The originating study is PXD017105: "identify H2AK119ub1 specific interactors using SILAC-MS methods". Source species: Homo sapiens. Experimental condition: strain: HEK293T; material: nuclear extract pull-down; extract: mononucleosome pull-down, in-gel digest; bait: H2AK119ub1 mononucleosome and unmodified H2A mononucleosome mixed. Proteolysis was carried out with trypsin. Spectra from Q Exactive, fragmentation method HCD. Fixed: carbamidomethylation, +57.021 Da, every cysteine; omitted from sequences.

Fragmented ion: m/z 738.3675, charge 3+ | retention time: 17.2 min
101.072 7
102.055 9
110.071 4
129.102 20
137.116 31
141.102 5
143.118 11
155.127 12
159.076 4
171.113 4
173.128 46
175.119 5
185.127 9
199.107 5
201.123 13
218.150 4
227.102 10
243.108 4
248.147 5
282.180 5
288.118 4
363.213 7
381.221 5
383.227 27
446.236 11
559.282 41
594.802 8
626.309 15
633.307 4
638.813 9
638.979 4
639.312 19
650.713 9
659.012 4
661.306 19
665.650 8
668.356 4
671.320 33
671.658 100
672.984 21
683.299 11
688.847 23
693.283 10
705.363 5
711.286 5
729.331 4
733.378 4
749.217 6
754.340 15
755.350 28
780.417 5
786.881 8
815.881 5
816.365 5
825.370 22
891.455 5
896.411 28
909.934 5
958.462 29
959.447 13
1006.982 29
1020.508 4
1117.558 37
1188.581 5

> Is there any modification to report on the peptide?
Yes, the peptide has a heavy SILAC label on K15 and a heavy SILAC label on R21.

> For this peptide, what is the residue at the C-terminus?
That is arginine (R).

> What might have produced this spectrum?
- SLPPGSQSEAAAPEK(+8)EQDTPR(+10) [0.99]

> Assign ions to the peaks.
* 671.658 = y19³⁺
* 173.128 = a2
* 559.282 = y9²⁺
* 1117.558 = y9
* 958.462 = y18²⁺
* 1006.982 = y19²⁺
* 755.350 = y6
* 383.227 = y3
* 639.312 = y18³⁺
* 626.309 = y5
* 201.123 = b2
* 446.236 = y7²⁺
* 185.127 = y1
* 102.055 = imm E
* 594.802 = y10²⁺
* 101.072 = imm Q
* 363.213 = internal-PEK(+8)
* 282.180 = y2
* 909.934 = y17²⁺
* 891.455 = y7
* 1188.581 = y10
* 1020.508 = y8
* 288.118 = internal-SEA